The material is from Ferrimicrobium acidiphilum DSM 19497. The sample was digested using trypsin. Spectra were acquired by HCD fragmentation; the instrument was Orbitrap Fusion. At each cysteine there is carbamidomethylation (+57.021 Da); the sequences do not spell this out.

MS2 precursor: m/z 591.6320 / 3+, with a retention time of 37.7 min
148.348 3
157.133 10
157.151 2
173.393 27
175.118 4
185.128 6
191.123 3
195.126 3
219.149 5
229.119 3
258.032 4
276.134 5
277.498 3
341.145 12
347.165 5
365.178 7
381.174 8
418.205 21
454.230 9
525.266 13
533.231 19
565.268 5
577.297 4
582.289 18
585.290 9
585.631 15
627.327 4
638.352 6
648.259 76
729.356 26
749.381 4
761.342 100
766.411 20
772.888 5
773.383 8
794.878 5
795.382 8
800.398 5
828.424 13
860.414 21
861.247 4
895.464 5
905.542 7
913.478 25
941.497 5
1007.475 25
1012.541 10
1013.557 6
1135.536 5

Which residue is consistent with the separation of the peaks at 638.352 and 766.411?
It works out to 128.059, which fits glutamine (Q) (residue mass 128.059).

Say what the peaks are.
157.133 a2; 175.118 y1; 185.128 b2; 229.119 ID internal; 276.134 QF internal; 341.145 PDQ internal; 347.165 y3; 381.174 y7^2; 418.205 y4; 454.230 PDQL internal; 525.266 b5; 533.231 y5; 582.289 PDQLQ internal; 585.631 parent-18^3; 638.352 b6; 648.259 y6; 729.356 PDQLQF internal; 749.381 b7-17; 761.342 y7; 766.411 b7; 794.878 y14^2; 795.382 y14^2 isotope; 860.414 y8; 895.464 b8-18; 913.478 b8; 1007.475 y9; 1012.541 b9; 1135.536 y10

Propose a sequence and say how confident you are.
LAPDQLQFVIDDAGDR
Estimated probability: 0.99

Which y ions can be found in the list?
y1, y3, y4, y5, y6, y7, y8, y9, y10 and y14.